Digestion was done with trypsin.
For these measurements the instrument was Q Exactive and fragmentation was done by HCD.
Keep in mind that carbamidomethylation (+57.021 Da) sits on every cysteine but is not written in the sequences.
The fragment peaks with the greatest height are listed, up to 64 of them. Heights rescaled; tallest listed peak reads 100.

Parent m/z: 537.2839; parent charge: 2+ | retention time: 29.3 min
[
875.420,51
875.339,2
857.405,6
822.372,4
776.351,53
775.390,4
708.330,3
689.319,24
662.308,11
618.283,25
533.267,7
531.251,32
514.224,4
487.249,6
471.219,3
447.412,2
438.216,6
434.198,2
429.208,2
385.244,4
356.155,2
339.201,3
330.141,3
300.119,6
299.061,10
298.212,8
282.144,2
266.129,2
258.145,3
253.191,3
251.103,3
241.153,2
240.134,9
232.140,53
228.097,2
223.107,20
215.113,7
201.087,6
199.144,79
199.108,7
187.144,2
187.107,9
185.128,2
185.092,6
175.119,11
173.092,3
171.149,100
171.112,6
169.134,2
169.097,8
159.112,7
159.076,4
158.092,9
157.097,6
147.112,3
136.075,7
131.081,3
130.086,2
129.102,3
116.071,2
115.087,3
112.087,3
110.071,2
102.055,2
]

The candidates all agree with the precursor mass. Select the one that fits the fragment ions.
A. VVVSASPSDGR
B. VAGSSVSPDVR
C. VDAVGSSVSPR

The answer is VVVSASPSDGR, option A. Matches (b and y ions) = 13 for A, 2 for B and 1 for C.

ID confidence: 99%
Fragment assignments: immonium R-NH3 = 112.087; internal SA-CO = 131.081; internal SP-CO = 157.097; y1-NH3+ = 158.092; internal SA = 159.076; internal VS-CO = 159.112; internal VS-H2O = 169.097; a2+ = 171.149; y1+ = 175.119; internal SP = 185.092; internal VS = 187.107; b2+ = 199.144; y2-NH3+ = 215.113; y2+ = 232.140; internal VSA-H2O = 240.134; internal VSA = 258.145; y5++ = 266.129; b3+ = 298.212; internal PSD = 300.119; y3-NH3+ = 330.141; b4+ = 385.244; y9-H2O++ = 429.208; y4+ = 434.198; y9++ = 438.216; y5-NH3+ = 514.224; y5+ = 531.251; y6+ = 618.283; y7+ = 689.319; y8+ = 776.351; y9-H2O+ = 857.405; y9+ = 875.420